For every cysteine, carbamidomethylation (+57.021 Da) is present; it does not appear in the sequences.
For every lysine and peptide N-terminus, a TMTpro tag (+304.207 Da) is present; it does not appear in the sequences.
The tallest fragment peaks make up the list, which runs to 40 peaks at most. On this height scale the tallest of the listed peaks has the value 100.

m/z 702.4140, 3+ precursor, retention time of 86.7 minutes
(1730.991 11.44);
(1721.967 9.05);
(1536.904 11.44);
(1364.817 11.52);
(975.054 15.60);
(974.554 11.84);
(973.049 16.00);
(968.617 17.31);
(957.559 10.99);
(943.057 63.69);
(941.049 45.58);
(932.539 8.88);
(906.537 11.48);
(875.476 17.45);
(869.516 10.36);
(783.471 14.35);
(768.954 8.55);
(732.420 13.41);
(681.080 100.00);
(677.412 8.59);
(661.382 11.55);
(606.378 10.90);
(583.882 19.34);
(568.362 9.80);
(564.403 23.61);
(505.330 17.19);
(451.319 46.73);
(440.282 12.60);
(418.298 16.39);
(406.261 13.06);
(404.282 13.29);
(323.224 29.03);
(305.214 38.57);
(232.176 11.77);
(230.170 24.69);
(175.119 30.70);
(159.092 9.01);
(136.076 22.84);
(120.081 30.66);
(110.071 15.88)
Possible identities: no reliable match

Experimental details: The analysed material came from Homo sapiens. Protein digestion was performed with trypsin. Instrument: Orbitrap Exploris 480; fragmentation: HCD.